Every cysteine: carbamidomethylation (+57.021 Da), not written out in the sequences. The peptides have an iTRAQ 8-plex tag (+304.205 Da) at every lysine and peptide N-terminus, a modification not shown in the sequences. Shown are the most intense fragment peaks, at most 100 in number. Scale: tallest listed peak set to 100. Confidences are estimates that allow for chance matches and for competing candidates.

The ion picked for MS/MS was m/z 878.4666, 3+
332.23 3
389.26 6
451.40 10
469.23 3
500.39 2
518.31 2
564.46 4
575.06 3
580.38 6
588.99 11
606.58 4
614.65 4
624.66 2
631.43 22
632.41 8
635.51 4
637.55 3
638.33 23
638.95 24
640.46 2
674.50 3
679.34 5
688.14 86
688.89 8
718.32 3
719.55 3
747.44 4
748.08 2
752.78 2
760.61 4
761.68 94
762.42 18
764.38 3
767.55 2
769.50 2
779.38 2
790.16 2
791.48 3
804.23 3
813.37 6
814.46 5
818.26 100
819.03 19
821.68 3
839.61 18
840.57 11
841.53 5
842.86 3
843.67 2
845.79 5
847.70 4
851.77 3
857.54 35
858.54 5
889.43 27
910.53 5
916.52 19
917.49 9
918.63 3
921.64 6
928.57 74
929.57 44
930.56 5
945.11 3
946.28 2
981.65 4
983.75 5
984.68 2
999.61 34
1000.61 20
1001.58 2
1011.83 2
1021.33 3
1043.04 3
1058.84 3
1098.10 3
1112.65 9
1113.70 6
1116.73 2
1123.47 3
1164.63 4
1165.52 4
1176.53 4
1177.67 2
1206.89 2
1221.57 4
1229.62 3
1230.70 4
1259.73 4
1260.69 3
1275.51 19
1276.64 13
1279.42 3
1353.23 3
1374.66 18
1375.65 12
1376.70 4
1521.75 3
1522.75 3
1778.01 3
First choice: TSEFM(+15.99)PYVVFIAAPELETLR, probability 99%
Molecular formula: C115[13C]7H189N26[15N]O35S
Calculated monoisotopic mass: 2632.3765 Da
Bond coverage: 13 of 19
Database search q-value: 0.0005
Protein: Protein associated with LIN7 2, MAGUK p55 family member (Pals2, B5DFE0)
Order taken from the database: T1-F4, P6-Y7, T18-R20
Marked peaks: 389.26 (y3), 518.31 (y4), 631.43 (y5), 760.61 (y6), 857.54 (y7), 928.57 (y8), 999.61 (y9), 1112.65 (y10), 1259.73 (y11), 769.50 (b4), 916.52 (b5), 1176.53 (b7), 588.99 (b7++), 638.33 (b8++), 1374.66 (b9), 688.14 (b9++), 1521.75 (b10), 761.68 (b10++), 818.26 (b11++), 889.43 (b13++), 839.61 (y7-H2O), 910.53 (y8-H2O), 981.65 (y9-H2O), 632.41 (y5 13C), 840.57 (y7-H2O 13C), 858.54 (y7 13C), 917.49 (b5 13C), 929.57 (y8 13C), 1000.61 (y9 13C), 1113.70 (y10 13C), 1177.67 (b7 13C), 1260.69 (y11 13C), 1375.65 (b9 13C), 1522.75 (b10 13C)

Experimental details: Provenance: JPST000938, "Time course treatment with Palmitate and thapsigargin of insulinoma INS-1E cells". The sample was sourced from Rattus rattus. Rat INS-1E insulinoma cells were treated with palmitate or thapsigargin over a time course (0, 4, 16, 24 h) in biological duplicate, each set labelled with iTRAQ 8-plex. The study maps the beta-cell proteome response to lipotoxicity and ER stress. Conditions of this sample: material: INS-1E insulinoma cells; strain: INS-1E. Digestion was done with trypsin. Run on LTQ Orbitrap Velos, fragmented with CID. Fragments were measured at unit resolution, so match them within 0.5 m/z.